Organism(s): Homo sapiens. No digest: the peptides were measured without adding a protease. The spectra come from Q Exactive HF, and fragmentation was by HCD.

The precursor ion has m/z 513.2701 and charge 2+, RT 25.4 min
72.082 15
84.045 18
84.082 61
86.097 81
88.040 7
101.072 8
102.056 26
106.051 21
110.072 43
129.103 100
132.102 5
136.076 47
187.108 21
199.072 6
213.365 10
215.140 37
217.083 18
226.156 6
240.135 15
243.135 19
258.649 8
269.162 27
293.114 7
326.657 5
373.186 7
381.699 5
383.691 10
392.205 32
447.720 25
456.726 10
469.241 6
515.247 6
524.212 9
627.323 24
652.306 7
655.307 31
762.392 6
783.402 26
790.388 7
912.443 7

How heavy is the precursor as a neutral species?
From (m/z − 1.00728) × 2 we get 1024.526 Da.

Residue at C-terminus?
Leucine or isoleucine, symbol L/I.

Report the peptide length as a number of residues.
Length: 9 residues.

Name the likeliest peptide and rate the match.
1. IEKGEAEHL, 99%

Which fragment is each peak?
{"y1": 132.102, "y2": 269.162, "y4": 469.241, "y6": 655.307, "y7": 783.402, "y7++": 392.205, "y8": 912.443, "y8++": 456.726, "b2": 243.135, "b8++": 447.720, "y7-NH3++": 383.691, "a2": 215.140, "E-H2O immonium": 84.045, "K-NH3 immonium": 84.082, "L/I immonium": 86.097, "E immonium": 102.056, "H immonium": 110.072}

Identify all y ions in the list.
y1, y2, y4, y6, y7 and y8.